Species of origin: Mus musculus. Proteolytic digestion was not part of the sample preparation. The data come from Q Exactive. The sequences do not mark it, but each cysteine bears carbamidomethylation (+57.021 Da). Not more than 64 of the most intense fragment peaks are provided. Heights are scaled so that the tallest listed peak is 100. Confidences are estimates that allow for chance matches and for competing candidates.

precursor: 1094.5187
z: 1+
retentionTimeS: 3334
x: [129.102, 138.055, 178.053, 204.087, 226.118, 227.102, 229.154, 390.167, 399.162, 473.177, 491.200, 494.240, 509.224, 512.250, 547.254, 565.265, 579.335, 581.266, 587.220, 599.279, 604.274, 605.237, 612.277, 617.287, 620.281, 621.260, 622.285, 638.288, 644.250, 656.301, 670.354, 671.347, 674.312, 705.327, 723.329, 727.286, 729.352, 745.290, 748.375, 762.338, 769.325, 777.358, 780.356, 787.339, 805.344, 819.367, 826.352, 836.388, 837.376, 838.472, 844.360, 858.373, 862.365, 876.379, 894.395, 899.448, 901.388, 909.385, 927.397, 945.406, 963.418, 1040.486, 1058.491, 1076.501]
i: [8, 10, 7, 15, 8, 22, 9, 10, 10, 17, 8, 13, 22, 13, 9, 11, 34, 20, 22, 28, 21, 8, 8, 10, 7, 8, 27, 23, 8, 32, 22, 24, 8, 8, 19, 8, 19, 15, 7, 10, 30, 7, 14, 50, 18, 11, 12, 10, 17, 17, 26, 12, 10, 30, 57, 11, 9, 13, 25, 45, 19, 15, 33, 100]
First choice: SLGGGTGSGMGTL (near certain, 99%)
Precursor error: +3.7 ppm
Bonds covered: 11 of 12
Neutral mass: 1093.511 Da
Stretches of unproven order: S1-L2
Fragment assignments: 565.265 = y(6), 622.285 = y(7), 723.329 = y(8), 780.356 = y(9), 837.376 = y(10), 894.395 = y(11), 617.287 = b(8), 674.312 = b(9), 805.344 = b(10), 862.365 = b(11), 963.418 = b(12), 547.254 = y(6)-H2O, 604.274 = y(7)-H2O, 705.327 = y(8)-H2O, 762.338 = y(9)-H2O, 819.367 = y(10)-H2O, 876.379 = y(11)-H2O, 512.250 = b(7)-H2O, 599.279 = b(8)-H2O, 656.301 = b(9)-H2O, 787.339 = b(10)-H2O, 844.360 = b(11)-H2O, 945.406 = b(12)-H2O, 777.358 = a(10), 1076.501 = precursor-H2O